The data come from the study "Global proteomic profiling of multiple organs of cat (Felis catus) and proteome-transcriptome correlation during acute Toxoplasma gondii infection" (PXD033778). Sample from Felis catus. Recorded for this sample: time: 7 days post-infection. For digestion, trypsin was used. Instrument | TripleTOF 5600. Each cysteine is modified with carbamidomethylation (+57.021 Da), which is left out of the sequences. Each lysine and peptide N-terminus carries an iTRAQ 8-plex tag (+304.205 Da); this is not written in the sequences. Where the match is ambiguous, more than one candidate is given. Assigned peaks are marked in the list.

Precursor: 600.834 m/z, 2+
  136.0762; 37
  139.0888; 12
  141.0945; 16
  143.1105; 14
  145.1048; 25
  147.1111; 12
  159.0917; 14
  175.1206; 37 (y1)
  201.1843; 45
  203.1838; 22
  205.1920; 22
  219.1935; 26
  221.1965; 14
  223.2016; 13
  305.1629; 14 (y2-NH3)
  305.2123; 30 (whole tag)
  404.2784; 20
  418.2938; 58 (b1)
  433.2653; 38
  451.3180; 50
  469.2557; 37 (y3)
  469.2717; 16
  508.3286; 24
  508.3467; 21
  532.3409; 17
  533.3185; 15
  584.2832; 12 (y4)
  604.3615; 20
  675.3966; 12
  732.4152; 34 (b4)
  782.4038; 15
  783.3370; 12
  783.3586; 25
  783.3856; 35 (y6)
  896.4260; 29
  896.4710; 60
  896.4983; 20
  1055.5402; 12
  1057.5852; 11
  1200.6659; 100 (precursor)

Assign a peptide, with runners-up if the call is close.
IAQDFFR, probability 0.95

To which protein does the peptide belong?
3-hydroxyisobutyryl-CoA hydrolase (HIBCH, A0ABI7ZCK7), residues 113 to 119.

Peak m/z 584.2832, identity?
The identity of the m/z 584.2832 peak is y4: the last 4 residues (DFFR), charge 1+.

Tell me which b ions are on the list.
b1 and b4.

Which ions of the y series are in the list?
y1, y3, y4 and y6.